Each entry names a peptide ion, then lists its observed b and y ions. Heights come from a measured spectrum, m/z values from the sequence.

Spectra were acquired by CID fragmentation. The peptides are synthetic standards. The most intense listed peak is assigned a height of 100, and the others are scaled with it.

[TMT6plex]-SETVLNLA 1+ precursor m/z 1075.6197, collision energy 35
446.245 = 9 <b2+>
529.334 = 4 <y5+>
547.292 = 19 <b3+>
646.361 = 41 <b4+>
759.425 = 49 <y7+>
873.488 = 79 <b6+>
986.572 = 100 <b7+>

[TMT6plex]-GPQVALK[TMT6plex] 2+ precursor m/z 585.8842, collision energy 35
287.192 = 32 <b1+>
376.276 = 70 <y1+>
384.244 = 4 <b2+>
442.792 = 9 <y6++>
489.360 = 48 <y2+>
512.303 = 51 <b3+>
560.397 = 100 <y3+>
611.371 = 46 <b4+>
659.465 = 38 <y4+>
682.409 = 51 <b5+>
787.524 = 6 <y5+>
795.493 = 39 <b6+>
884.577 = 57 <y6+>

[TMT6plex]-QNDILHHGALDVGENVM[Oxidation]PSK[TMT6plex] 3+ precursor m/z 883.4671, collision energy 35
376.276 = 20 <y1+>
463.308 = 3 <y2+>
475.766 = 7 <b6++>
544.296 = 13 <b7++>
560.361 = 50 <y3+>
572.807 = 13 <b8++>
587.299 = 23 <b3+>
603.323 = 3 <y9++>
608.325 = 27 <b9++>
660.837 = 7 <y10++>
664.867 = 20 <b10++>
700.383 = 13 <b4+>
707.396 = 90 <y4+>
717.379 = 3 <y11++>
722.381 = 100 <b11++>
752.898 = 3 <y12++>
771.915 = 50 <b12++>
781.408 = 3 <y13++>
800.426 = 20 <b13++>
806.464 = 13 <y5+>
813.467 = 20 <b5+>
849.938 = 17 <y14++>
864.947 = 20 <b14++>
918.467 = 7 <y15++>
920.507 = 10 <y6+>
921.968 = 20 <b15++>
950.526 = 37 <b6+>
971.503 = 63 <b16++>
975.009 = 3 <y16++>
1031.551 = 17 <y17++>
1045.020 = 27 <b17++>
1049.550 = 3 <y7+>
1087.585 = 10 <b7+>
1089.065 = 13 <y18++>
1106.571 = 23 <y8+>
1137.063 = 7 <b19++>
1146.086 = 3 <y19++>
1205.640 = 20 <y9+>
1215.643 = 7 <b9+>
1320.667 = 7 <y10+>
1433.751 = 3 <y11+>

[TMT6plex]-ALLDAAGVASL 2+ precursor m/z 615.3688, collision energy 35
219.134 = 11 <y2+>
290.171 = 29 <y3+>
389.239 = 3 <y4+>
446.261 = 9 <y5+>
517.298 = 9 <y6+>
527.375 = 6 <b3+>
588.335 = 3 <y7+>
642.402 = 6 <b4+>
713.440 = 11 <b5+>
784.477 = 23 <b6+>
841.498 = 31 <b7+>
940.567 = 100 <b8+>
1011.604 = 31 <b9+>

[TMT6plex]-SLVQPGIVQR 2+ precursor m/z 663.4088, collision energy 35
286.679 = 4 <y5++>
303.178 = 3 <y2+>
317.202 = 38 <b1+>
402.246 = 26 <y3+>
430.286 = 64 <b2+>
448.769 = 2 <y8++>
515.330 = 3 <y4+>
529.355 = 100 <b3+>
572.352 = 7 <y5+>
657.413 = 54 <b4+>
669.404 = 58 <y6+>
754.466 = 2 <b5+>
797.463 = 48 <y7+>
811.488 = 26 <b6+>
896.531 = 64 <y8+>
924.572 = 40 <b7+>
1009.615 = 33 <y9+>
1023.640 = 24 <b8+>
1151.699 = 22 <b9+>

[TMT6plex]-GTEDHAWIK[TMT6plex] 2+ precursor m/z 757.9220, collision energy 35
287.192 = 1 <b1+>
376.276 = 32 <y1+>
385.188 = 1 <b5++>
388.239 = 2 <b2+>
420.706 = 3 <b6++>
489.360 = 21 <y2+>
499.785 = 2 <y6++>
513.746 = 2 <b7++>
517.282 = 11 <b3+>
570.288 = 2 <b8++>
614.830 = 3 <y8++>
632.309 = 100 <b4+>
675.439 = 27 <y3+>
746.476 = 13 <y4+>
769.368 = 12 <b5+>
840.405 = 18 <b6+>
883.535 = 77 <y5+>
998.562 = 14 <y6+>
1026.484 = 19 <b7+>
1127.605 = 2 <y7+>
1139.568 = 20 <b8+>
1228.652 = 2 <y8+>

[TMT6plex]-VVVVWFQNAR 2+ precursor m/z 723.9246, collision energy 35
246.156 = 1 <y2+>
329.239 = 56 <b1+>
360.199 = 2 <y3+>
411.206 = 1 <y6++>
428.307 = 55 <b2+>
488.258 = 6 <y4+>
527.375 = 59 <b3+>
559.809 = 2 <y9++>
626.444 = 62 <b4+>
635.326 = 20 <y5+>
812.523 = 34 <b5+>
821.405 = 57 <y6+>
920.474 = 64 <y7+>
959.592 = 17 <b6+>
1019.542 = 64 <y8+>
1087.650 = 9 <b7+>
1118.611 = 100 <y9+>
1201.693 = 6 <b8+>
1272.730 = 8 <b9+>

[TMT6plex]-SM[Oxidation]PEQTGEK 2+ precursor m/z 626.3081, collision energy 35
276.155 = 10 <y2+>
317.202 = 23 <b1+>
333.177 = 47 <y3+>
394.693 = 1 <y7++>
434.225 = 70 <y4+>
464.238 = 63 <b2+>
468.211 = 3 <y8++>
561.290 = 7 <b3+>
562.283 = 70 <y5+>
690.333 = 73 <b4+>
691.326 = 21 <y6+>
788.378 = 46 <y7+>
818.392 = 71 <b5+>
919.439 = 39 <b6+>
935.414 = 9 <y8+>
976.461 = 35 <b7+>
1105.503 = 100 <b8+>

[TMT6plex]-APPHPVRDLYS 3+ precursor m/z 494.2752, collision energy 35
269.113 = 3 <y2+>
301.207 = 40 <b1+>
316.690 = 76 <b4++>
365.216 = 2 <b5++>
382.197 = 2 <y3+>
398.260 = 43 <b2+>
414.750 = 2 <b6++>
425.227 = 45 <y7++>
542.283 = 2 <y9++>
550.314 = 11 <b8++>
590.809 = 2 <y10++>
606.856 = 22 <b9++>
632.372 = 50 <b4+>
653.325 = 4 <y5+>
688.388 = 33 <b10++>
752.394 = 4 <y6+>
849.446 = 100 <y7+>

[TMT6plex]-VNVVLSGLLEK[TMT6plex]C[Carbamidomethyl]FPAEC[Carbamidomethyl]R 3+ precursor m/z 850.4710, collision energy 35
329.239 = 15 <b1+>
335.150 = 36 <y2+>
443.282 = 27 <b2+>
464.192 = 3 <y3+>
535.229 = 3 <y4+>
542.350 = 33 <b3+>
632.282 = 42 <y5+>
641.418 = 49 <b4+>
648.823 = 58 <y8++>
713.344 = 16 <y9++>
754.502 = 33 <b5+>
769.886 = 27 <y10++>
779.350 = 27 <y6+>
806.016 = 52 <b11++>
826.429 = 9 <y11++>
854.939 = 3 <y12++>
886.031 = 33 <b12++>
898.556 = 52 <b7+>
939.381 = 24 <y7+>
954.997 = 42 <y14++>
959.565 = 74 <b13++>
1004.531 = 62 <y15++>
1008.092 = 2 <b14++>
1011.640 = 20 <b8+>
1043.610 = 27 <b15++>
1054.066 = 21 <y16++>
1108.132 = 100 <b16++>
1111.087 = 91 <y17++>
1124.724 = 12 <b9+>
1188.147 = 33 <b17++>
1253.767 = 19 <b10+>
1296.639 = 12 <y8+>
1425.682 = 8 <y9+>
1538.766 = 5 <y10+>
1708.871 = 2 <y12+>
1795.903 = 3 <y13+>

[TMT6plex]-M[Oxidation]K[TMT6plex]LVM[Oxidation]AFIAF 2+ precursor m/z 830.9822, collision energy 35
377.206 = 3 <b1+>
547.329 = 7 <b5++>
568.313 = 1 <y5+>
582.848 = 16 <b6++>
642.883 = 14 <y9++>
656.382 = 91 <b7++>
712.924 = 100 <b8++>
715.348 = 3 <y6+>
734.464 = 6 <b2+>
748.443 = 94 <b9++>
814.417 = 2 <y7+>
847.548 = 2 <b3+>
946.616 = 6 <b4+>
1093.651 = 2 <b5+>
1164.688 = 2 <b6+>
1284.759 = 1 <y9+>
1311.757 = 2 <b7+>